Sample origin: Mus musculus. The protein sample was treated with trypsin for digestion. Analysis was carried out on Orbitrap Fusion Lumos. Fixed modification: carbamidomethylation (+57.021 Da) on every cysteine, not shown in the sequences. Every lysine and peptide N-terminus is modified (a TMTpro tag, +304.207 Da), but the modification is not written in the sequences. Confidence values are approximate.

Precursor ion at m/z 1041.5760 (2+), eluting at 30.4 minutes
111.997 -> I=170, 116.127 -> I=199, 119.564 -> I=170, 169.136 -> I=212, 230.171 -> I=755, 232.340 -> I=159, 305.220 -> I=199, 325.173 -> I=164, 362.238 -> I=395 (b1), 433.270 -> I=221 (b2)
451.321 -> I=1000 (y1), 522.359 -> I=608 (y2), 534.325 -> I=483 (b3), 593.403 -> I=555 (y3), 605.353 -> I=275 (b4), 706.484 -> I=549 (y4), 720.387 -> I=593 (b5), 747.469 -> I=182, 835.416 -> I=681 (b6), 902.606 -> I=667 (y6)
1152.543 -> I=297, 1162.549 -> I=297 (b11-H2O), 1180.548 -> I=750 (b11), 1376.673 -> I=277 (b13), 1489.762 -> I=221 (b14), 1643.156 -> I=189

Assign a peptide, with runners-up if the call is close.
  GATADDSGGGSPVLAAK, 99%